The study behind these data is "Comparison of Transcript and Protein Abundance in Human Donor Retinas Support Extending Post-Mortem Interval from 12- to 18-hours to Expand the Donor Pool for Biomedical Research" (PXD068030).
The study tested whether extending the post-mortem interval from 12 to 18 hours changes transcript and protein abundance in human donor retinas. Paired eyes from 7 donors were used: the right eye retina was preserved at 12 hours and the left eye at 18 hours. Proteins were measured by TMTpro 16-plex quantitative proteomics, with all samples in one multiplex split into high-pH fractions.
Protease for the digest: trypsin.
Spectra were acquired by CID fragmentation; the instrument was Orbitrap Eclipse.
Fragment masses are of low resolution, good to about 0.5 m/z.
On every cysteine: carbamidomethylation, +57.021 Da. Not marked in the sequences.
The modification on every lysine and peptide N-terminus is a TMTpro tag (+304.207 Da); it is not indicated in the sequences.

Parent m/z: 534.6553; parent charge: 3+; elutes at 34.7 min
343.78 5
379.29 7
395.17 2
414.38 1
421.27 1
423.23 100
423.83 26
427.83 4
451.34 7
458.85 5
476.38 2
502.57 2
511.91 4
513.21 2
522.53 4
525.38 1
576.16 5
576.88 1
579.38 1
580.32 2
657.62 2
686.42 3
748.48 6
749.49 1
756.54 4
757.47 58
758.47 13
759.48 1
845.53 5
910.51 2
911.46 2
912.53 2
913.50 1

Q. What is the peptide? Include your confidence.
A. {"AAPAAAPPAEK": 0.99}

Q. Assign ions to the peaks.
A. 343.78 is b5^2; 379.29 is b6^2; 423.23 is y5^2; 427.83 is b7^2; 451.34 is y1; 458.85 is y6^2; 511.91 is b9^2; 580.32 is y2; 686.42 is b5; 748.48 is y4; 749.49 is y4+i; 757.47 is b6; 758.47 is b6+i; 845.53 is y5

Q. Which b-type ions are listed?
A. b5, b6, b7 and b9.